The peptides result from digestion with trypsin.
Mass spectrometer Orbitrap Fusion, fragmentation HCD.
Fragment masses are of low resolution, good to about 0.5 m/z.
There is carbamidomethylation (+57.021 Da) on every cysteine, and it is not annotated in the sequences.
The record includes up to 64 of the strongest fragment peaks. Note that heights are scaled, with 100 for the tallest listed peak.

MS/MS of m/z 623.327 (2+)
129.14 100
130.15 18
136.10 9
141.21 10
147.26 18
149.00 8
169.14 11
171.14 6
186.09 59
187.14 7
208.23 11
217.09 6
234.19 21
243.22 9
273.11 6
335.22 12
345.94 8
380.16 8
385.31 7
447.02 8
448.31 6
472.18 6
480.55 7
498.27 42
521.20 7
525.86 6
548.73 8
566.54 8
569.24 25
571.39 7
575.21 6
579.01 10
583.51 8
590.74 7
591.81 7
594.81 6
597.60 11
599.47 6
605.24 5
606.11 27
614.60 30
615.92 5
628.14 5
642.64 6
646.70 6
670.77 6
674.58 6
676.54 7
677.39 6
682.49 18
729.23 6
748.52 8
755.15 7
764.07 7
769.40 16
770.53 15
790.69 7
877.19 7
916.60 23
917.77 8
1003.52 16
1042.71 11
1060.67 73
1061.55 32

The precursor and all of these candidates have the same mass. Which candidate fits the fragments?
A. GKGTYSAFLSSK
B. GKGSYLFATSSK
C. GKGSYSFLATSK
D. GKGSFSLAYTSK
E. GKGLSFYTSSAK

Choice D, GKGSFSLAYTSK.

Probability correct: 99%
Explained peaks: 129.14 y_1-H2O, 136.10 immonium Y, 147.26 y_1, 169.14 b_2-NH3, 186.09 b_2, 217.09 y_2-NH3, 234.19 y_2, 243.22 b_3, 335.22 y_3, 385.31 y_7++, 498.27 y_4, 569.24 y_5, 594.81 y_11++, 614.60 precursor-H2O++, 682.49 y_6, 748.52 b_8, 769.40 y_7, 916.60 y_8, 917.77 y_8 13C, 1003.52 y_9, 1060.67 y_10, 1061.55 y_10 13C